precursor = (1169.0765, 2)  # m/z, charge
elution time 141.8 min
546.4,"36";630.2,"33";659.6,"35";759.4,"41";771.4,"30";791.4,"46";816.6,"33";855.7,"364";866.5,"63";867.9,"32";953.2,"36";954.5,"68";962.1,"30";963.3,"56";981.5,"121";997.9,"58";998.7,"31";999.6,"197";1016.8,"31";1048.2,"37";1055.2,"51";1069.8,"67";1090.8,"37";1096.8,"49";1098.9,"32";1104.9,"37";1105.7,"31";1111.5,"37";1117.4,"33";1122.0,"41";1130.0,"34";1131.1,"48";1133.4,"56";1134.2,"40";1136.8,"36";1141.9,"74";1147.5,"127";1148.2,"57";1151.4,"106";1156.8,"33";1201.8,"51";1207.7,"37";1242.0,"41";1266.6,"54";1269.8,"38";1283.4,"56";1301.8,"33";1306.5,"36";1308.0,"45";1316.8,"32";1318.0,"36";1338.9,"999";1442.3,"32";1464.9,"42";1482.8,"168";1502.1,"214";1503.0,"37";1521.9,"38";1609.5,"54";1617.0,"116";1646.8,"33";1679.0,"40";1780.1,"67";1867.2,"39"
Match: no reliable match
Measured neutral mass: 2336.138 Da

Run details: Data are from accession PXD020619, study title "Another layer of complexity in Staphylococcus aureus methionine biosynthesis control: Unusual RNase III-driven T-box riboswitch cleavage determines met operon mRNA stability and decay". The sample comes from Staphylococcus aureus subsp. aureus str. Newman. Sample details: strain: Newman; material: cells; medium: chemically defined medium without methionine; treatment: methionine addition after methionine deprivation; dose: 10 mM methionine; time: 60 min after methionine addition; method: Orbitrap Elite, label-free. Digest: trypsin. Ions fragmented via CID. Expect fragment mass errors of up to 0.5 m/z.